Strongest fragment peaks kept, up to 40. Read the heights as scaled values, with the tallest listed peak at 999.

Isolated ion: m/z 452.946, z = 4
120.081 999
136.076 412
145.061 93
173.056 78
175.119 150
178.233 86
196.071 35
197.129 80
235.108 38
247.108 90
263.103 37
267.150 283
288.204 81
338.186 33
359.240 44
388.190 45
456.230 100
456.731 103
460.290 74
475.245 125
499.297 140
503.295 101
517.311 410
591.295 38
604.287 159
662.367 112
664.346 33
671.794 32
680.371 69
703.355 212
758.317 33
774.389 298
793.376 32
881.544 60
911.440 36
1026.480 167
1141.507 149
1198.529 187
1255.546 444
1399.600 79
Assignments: y1+ = 175.119 | y2+ = 338.186 | y3+ = 475.245 | y4+ = 604.287 | y5+ = 703.355 | y6+ = 774.389 | y7+ = 911.440 | y7++ = 456.230 | y8+ = 1026.480 | y9+ = 1141.507 | y10+ = 1198.529 | y11+ = 1255.546 | y12++ = 671.794 | y13+ = 1399.600 | a2+ = 267.150 | GS internal = 145.061 | DG internal = 173.056 | FD-CO internal = 235.108 | FD internal = 263.103 | imm. F = 120.081 | imm. Y = 136.076 | y7++ 13C = 456.731
Best match: FFDGSGGN(+0.98)DHAVEHYR
How sure: probable, 95%
Could also be: none
Modifications: deamidation on N8; Monoisotopic mass: 1807.7550 Da; Matched intensity: 73%; Backbone bonds with an ion: 13 of 15; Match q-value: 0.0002; Precursor neutral mass: 1807.755 Da; Order taken from the database: F1-D3

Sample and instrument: Species in the dataset: Spodoptera frugiperda and Trichoplusia ni. Conditions of this sample: strain: High Five; material: cells; extract: tryptic peptides, high pH reversed-phase prefractionated; method: MaxQuant Andromeda peak list, HCD FTMS. The peptides result from digestion with trypsin. These are deconvoluted peaks, so an ion of higher charge, the precursor included, can appear at its 1+ m/z.